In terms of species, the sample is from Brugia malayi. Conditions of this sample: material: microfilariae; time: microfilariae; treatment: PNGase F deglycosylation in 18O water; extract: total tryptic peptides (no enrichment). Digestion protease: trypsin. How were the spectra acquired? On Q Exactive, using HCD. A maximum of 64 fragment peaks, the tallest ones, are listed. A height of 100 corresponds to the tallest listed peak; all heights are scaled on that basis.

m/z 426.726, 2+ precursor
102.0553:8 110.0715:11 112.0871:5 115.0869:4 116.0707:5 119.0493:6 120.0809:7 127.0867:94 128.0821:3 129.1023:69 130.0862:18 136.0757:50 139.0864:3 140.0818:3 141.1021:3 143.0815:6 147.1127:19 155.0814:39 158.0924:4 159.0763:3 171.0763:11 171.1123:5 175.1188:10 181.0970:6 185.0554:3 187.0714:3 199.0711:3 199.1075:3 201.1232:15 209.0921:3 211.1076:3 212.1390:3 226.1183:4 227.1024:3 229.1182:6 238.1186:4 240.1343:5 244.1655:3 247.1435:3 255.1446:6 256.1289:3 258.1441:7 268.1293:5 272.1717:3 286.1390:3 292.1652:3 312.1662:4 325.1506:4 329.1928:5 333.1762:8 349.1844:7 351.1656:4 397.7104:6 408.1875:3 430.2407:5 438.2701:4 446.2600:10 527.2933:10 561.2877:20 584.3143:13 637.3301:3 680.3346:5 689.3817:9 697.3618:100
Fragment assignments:
m/z 147.1127: y1+ +K
m/z 244.1655: y2+ +P
m/z 438.2701: y4+ +PP
m/z 229.1182: b2+ +VE
m/z 286.1390: b3+ +G
m/z 129.1023: y1-H2O+
m/z 130.0862: y1-NH3+
m/z 211.1076: b2-H2O+
m/z 268.1293: b3-H2O+
m/z 201.1232: a2+
m/z 258.1441: a3+
m/z 102.0553: immonium E
First choice: VEGEPPPK
Confidence: 0.90
Mods: none
Calculated monoisotopic mass: 851.4389 Da
Bonds covered: 5 of 7
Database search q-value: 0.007
Source protein: non-specific serine/threonine protein kinase (bma-unc-22, A0A0K0JSP5)
Precursor neutral mass: 851.437 Da